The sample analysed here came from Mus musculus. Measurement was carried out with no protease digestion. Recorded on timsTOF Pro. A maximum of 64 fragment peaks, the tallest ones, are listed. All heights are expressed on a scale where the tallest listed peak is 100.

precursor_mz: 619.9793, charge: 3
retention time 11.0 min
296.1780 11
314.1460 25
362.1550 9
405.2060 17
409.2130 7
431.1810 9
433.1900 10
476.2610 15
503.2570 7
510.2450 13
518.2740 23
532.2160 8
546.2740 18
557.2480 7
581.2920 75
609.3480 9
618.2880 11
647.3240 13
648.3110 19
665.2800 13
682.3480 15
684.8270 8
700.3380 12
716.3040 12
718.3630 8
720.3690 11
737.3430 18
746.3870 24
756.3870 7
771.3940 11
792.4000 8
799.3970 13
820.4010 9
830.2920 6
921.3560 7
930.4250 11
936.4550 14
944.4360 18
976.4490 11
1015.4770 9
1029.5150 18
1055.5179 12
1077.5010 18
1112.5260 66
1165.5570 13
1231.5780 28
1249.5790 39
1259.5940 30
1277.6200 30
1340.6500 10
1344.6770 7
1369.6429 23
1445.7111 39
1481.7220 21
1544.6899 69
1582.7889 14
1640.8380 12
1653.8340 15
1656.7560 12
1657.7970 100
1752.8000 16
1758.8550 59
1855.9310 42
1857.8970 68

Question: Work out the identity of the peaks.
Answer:
| m/z | ion |
|---|---|
| 314.1460 | y3 |
| 581.2920 | y6 |
| 682.3480 | y7 |
| 944.4360 | y9 |
| 1015.4770 | y10 |
| 1112.5260 | y11 |
| 1249.5790 | y12 |
| 737.3430 | y14 2+ |
| 1544.6899 | y15 |
| 1657.7970 | y16 |
| 1758.8550 | y17 |
| 746.3870 | b7 |
| 1029.5150 | b10 |
| 1277.6200 | b12 |
| 1445.7111 | b14 |
| 1231.5780 | y12-H2O |
| 684.8270 | y13-H2O 2+ |
| 820.4010 | y16-H2O 2+ |
| 1259.5940 | b12-H2O |
| 362.1550 | int(SHH) |
| 433.1900 | int(ASHH) |
| 476.2610 | int(PAVHA) |

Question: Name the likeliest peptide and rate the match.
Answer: VTLASHHPADFTPAVHAS, 99%